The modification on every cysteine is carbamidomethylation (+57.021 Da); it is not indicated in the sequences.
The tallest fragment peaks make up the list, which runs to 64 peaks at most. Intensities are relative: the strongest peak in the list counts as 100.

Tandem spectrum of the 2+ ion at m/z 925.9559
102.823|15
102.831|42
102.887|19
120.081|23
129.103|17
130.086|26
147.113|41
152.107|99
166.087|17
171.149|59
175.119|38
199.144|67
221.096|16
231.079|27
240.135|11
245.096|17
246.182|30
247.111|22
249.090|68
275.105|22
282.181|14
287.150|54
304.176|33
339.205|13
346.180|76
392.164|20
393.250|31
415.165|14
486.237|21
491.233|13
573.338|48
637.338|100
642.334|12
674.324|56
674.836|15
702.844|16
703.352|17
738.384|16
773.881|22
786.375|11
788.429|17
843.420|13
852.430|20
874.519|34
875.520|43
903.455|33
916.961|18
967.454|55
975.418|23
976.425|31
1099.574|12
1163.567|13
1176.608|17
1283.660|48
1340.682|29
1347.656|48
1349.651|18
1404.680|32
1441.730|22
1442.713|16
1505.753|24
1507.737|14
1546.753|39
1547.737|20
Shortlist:
1) VVM[Oxidation]TGPSK[Crotonyl]DNTPM[Oxidation]FVK (confidence 0.99)
Mods: oxidation on M3, crotonylation on K8 and oxidation on M13; Formula: C81H131N19O26S2; Calculated mass: 1849.8954 Da; Matched intensity: 59%; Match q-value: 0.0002; Source protein: Glyceraldehyde-3-phosphate dehydrogenase A (gapA, P0A9B4); Residues: 117-132
Annotated peaks:
mz,ion
637.338,y5
346.180,b3
249.090,M[Oxidation]T internal
199.144,b2
171.149,a2
967.454,y8
1283.660,y11-CH4SO
573.338,y5-CH4SO
1347.656,y11
147.113,y1
903.455,y8-CH4SO
1404.680,y12
393.250,y3
246.182,y2
1340.682,y12-CH4SO
231.079,M[Oxidation]T-H2O internal
130.086,y1-NH3
120.081,immonium F
247.111,VM[Oxidation] internal
1441.730,y13-CH4SO
486.237,b5-H2O
392.164,PM[Oxidation]F internal
852.430,y7
916.961,p-H2O 2+
788.429,y7-CH4SO
129.103,y1-H2O
245.096,PM[Oxidation] internal
703.352,y12 2+ isotope
738.384,y6
702.844,y12 2+
221.096,M[Oxidation]T-CO internal
282.181,b3-CH4SO
1163.567,y9
491.233,b9-H2O 2+
1099.574,y9-CH4SO

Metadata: Organism(s): Escherichia coli. Conditions of this sample: material: whole-cell protein; genotype: wild type; extract: crotonyl-lysine peptide enrichment. The protease used was trypsin. For these measurements the instrument was Q Exactive and fragmentation was done by HCD.